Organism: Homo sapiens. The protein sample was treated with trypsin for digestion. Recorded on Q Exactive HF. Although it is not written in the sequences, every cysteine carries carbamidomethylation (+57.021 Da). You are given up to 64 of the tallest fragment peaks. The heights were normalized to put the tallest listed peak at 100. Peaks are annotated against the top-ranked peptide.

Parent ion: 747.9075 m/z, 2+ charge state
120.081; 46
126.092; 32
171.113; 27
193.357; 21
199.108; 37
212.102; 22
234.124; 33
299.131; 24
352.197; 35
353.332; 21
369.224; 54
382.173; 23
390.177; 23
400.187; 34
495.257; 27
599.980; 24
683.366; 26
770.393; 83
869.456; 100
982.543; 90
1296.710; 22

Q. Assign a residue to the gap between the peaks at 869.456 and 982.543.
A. Delta = 113.087; match: leucine or isoleucine (L/I) (residue mass 113.084).

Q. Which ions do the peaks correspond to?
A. 869.456: y7 | 982.543: y8 | 770.393: y6 | 369.224: y3 | 199.108: b2 | 352.197: y3-NH3 | 400.187: b4 | 171.113: a2 | 495.257: b5-H2O | 683.366: y5 | 382.173: b4-H2O | 212.102: internal PN | 1296.710: y11

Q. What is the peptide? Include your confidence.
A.
- TPNSLLVSWQPPR (0.99)

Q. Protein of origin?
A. Fibronectin (FN1, P02751), residues 2006 to 2018.

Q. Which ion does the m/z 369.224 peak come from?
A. The peak at m/z 369.224 is assigned to y3, which represents the last 3 residues (PPR), charge 1+.

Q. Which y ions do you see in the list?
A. y3, y5, y6, y7, y8 and y11.